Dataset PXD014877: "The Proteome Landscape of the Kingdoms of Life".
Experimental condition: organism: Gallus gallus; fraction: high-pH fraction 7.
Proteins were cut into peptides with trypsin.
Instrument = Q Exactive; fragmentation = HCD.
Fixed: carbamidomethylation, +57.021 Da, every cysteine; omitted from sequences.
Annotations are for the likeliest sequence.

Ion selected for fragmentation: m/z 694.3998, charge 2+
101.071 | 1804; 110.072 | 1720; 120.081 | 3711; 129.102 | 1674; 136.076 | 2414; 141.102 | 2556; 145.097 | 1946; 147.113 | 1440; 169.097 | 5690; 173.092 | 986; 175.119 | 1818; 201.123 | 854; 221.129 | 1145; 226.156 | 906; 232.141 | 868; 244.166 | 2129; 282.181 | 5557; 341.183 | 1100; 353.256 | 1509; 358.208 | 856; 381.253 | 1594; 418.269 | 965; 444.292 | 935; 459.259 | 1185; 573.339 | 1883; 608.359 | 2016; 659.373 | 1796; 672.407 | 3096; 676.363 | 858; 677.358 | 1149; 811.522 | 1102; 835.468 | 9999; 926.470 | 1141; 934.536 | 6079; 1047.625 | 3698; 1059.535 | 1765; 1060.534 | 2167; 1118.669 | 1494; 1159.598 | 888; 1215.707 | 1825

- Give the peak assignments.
  175.119 (y_1), 232.141 (y_2), 444.292 (y_4), 573.339 (y_5), 672.407 (y_6), 835.468 (y_7), 934.536 (y_8), 1047.625 (y_9), 1118.669 (y_10), 1215.707 (y_11), 608.359 (y_11++), 173.092 (b_2), 341.183 (b_4), 459.259 (y_8-NH3++), 145.097 (a_2), 141.102 (int(AP-CO)), 169.097 (int(AP)), 282.181 (int(PAL)), 381.253 (int(PALV)), 136.076 (imm(Y))

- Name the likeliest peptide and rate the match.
  TAPALVYVEIVGR (0.99)

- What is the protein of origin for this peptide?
  Serine protease HTRA2, mitochondrial (HTRA2, A0A8V0XKW4, Gallus gallus), residues 102 to 114; number of other genes with the same peptide: 1.

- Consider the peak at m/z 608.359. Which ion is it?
  The identity of the m/z 608.359 peak is y_11++: the last 11 residues (PALVYVEIVGR), charge 2+.